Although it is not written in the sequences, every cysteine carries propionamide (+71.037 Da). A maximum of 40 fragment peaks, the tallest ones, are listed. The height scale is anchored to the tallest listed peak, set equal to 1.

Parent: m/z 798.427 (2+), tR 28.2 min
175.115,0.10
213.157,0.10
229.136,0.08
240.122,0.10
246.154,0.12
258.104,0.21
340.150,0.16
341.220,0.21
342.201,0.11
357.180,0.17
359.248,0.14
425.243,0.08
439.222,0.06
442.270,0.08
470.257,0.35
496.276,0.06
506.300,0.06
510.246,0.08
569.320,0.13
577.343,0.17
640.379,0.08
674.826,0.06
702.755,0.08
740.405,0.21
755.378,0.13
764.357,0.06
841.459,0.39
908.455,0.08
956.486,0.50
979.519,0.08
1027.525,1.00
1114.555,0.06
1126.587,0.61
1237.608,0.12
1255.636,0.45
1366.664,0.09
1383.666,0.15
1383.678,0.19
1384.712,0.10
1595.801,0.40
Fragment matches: y2 at 246.15, y4 at 506.30, y5 at 577.34, y6 at 740.41, y7 at 841.46, y8 at 956.49, y9 at 1027.53, y10 at 1126.59, y11 at 1255.64, y12 at 1383.68, b2 at 213.16, b3 at 341.22, b4 at 470.26, b5 at 569.32, b6 at 640.38, b11 at 1237.61, y12-NH3 at 1366.66
Peptide: VIQEVADTYAFIAR [0.99]
Explained intensity: 64%
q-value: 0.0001
From protein: Prolyl endopeptidase (prep, A0A8C4HGG4)
Location: 723-736
Species: Dicentrarchus labrax
Precursor neutral mass: 1594.839 Da
Residues whose order the peaks leave open: V1-I2, A13-R14

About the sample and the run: Derived from Dicentrarchus labrax. Sample details: run type: pooled QC. The proteins had been digested by trypsin. Measured on TripleTOF 5600.